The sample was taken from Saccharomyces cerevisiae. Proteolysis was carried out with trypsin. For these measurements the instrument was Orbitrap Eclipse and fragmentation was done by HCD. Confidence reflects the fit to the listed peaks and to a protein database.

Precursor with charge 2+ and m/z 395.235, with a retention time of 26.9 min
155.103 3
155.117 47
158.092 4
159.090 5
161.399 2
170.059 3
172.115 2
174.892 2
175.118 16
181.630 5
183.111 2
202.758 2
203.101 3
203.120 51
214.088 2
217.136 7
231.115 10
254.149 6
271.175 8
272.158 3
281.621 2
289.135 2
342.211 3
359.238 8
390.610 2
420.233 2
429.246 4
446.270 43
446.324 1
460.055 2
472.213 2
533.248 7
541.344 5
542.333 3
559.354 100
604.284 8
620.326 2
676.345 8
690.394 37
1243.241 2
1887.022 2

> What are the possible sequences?
VMVTLAR
Posterior probability: 0.95
Alternative assignments: -

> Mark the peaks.
158.092 [y1-NH3], 175.118 [y1], 203.120 [a2], 231.115 [b2], 271.175 [y5-H2O 2+], 342.211 [y3-NH3], 359.238 [y3], 541.344 [y5-H2O], 559.354 [y5], 690.394 [y6]

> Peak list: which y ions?
y1, y3, y5 and y6.

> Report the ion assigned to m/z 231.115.
Peak at m/z 231.115, assigned b2: the first 2 residues (VM), charge 1+.